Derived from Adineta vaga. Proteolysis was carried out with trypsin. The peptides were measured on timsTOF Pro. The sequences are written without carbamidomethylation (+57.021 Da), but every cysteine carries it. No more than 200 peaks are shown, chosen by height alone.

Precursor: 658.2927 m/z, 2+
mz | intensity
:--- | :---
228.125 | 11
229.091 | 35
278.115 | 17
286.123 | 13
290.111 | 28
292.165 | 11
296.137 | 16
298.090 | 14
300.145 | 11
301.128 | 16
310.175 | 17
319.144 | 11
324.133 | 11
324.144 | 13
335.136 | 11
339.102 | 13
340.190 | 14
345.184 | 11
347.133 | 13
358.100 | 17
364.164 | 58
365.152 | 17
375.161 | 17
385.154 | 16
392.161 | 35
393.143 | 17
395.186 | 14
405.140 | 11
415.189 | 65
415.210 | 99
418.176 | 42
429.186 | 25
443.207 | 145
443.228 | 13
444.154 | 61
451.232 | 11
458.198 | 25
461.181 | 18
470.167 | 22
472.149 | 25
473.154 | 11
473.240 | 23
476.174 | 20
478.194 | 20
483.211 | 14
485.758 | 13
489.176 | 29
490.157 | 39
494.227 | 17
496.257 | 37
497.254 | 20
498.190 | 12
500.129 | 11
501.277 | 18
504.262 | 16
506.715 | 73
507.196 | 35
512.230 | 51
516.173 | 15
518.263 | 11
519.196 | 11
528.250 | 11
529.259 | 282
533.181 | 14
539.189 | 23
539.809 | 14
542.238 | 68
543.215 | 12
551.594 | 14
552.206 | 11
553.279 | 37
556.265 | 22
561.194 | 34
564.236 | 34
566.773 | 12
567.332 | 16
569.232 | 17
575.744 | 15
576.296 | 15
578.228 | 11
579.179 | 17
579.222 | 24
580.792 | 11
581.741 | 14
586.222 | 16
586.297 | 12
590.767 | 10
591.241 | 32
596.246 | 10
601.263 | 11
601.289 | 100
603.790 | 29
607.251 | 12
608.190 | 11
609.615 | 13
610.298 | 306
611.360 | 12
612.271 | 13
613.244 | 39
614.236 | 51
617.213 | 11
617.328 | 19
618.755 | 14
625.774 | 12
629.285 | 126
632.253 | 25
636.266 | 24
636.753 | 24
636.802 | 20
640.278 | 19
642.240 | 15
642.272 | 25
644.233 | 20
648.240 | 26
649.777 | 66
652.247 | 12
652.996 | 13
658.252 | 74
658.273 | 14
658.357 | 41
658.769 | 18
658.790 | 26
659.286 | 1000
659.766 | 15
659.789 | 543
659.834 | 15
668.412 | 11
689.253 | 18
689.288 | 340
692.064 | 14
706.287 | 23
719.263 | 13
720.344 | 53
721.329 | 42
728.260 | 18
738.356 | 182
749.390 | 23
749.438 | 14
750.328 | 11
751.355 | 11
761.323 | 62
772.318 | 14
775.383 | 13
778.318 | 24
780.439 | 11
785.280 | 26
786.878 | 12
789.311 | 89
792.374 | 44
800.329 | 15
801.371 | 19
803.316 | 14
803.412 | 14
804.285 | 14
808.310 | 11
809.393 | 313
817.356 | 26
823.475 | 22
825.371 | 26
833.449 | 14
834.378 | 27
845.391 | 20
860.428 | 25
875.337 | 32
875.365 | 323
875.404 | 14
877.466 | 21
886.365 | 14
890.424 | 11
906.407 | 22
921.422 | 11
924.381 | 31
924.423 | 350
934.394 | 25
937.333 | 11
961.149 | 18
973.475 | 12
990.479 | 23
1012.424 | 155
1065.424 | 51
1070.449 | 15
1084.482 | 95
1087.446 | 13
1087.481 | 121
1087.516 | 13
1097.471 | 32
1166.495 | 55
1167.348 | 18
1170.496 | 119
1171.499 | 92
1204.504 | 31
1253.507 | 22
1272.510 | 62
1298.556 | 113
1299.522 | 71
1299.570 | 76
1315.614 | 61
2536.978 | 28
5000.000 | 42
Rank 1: GGNYDAQGGWYK - confident, 99%
Modifications: none; Formula: C59H78N16O19; Precursor error: +6.0 ppm; Share of listed intensity explained: 22%; Precursor neutral mass: 1314.571 Da
Peak identities:
924.42: y8
809.39: y7
610.30: y5
738.36: y6
1087.48: y9
649.78: precursor-NH3++
364.16: a4
792.37: y7-NH3
721.33: y6-NH3
490.16: b5-NH3
553.28: y4
496.26: y3
392.16: b4
229.09: b3
561.19: b6-NH3
489.18: b5-H2O
429.19: QGGW internal
706.29: b7
906.41: y8-H2O
478.19: YDAQ internal
689.25: b7-NH3
310.18: y2
393.14: NYD internal
301.13: GGW internal
1070.45: y9-NH3
601.26: y10++
292.17: y2-H2O
335.14: GNY internal
578.23: b6